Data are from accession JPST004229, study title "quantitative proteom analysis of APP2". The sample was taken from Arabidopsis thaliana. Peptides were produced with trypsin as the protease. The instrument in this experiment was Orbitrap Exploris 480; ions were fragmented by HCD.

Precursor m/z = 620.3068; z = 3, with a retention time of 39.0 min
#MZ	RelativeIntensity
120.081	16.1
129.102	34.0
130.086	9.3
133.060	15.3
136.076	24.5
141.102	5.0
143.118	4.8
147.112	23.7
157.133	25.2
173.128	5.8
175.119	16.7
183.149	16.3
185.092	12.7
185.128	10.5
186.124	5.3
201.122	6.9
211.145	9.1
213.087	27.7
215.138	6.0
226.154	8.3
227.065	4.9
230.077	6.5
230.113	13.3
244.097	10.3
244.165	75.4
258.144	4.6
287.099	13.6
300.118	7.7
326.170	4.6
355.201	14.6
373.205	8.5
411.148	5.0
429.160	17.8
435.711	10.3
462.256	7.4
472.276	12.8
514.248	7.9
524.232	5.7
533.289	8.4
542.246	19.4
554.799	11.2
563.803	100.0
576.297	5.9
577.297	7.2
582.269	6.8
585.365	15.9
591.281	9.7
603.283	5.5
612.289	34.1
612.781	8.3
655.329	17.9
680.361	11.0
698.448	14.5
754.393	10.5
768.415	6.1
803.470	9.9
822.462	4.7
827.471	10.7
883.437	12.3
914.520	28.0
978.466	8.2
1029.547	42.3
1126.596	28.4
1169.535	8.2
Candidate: AITQYLAEEYSEKGEK [probable]
Molecular formula: C82H127N19O30
Intensity explained: 15%
Cleavages seen: 4 of 15
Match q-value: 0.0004
Observed mass: 1857.899 Da
Order not fixed by the main ion series: A1-I2, T3-Y5, A7-E15
Explained peaks: 129.10 y1-H2O, 130.09 y1-NH3, 136.08 immonium Y, 147.11 y1, 157.13 a2, 185.13 b2, 258.14 y2-H2O, 577.30 b5, 1169.54 y10
Likely interfering peptide: IPDSEIIVEPK (2+), giving 211.15 b2, 244.17 y2, 326.17 b3, 373.21 y3, 472.28 y4, 542.25 b5, 655.33 b6, 698.45 y6, 768.42 b7, 914.52 y8, 1029.55 y9, 1126.60 y10